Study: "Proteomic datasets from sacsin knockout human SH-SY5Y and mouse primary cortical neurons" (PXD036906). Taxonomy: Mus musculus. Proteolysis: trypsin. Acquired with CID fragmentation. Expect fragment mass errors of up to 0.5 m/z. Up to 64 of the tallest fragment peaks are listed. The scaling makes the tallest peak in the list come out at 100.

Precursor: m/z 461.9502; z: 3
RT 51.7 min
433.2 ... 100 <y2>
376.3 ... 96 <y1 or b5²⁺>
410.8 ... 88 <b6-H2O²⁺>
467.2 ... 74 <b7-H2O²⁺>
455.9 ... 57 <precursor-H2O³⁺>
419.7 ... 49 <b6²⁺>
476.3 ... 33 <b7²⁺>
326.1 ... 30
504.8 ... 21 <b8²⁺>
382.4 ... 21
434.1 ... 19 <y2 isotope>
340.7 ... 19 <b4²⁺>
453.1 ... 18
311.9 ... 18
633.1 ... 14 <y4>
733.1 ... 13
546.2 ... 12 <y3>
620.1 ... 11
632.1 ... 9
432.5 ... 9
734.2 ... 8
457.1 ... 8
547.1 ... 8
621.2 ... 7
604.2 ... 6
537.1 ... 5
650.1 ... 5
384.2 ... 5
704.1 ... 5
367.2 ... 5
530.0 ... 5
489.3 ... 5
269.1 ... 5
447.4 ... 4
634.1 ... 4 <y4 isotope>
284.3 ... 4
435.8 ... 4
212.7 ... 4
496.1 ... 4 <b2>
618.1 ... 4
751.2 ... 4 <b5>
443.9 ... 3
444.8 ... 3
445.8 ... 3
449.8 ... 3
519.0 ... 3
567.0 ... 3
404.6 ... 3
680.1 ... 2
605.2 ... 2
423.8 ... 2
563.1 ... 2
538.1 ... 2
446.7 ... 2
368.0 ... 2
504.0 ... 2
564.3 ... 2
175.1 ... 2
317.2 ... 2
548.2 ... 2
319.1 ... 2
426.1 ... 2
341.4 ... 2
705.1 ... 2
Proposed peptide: (+229.16)-EHALASLGK(+229.16) - 99%
Mods: a TMT 6/10/11-plex tag on the N-terminus and a TMT 6/10/11-plex tag on K9
Formula: C56[13C]8H108N14[15N]2O17
Mass error: +0.0 ppm
Intensity explained: 68%
Bond coverage: 6 of 8
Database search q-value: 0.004
Protein match: Zinc phosphodiesterase ELAC protein 2 (Elac2, Q80Y81)
Protein positions: 559-567
Protein's organism: Mus musculus
Order taken from the database: E1-H2, A3-L4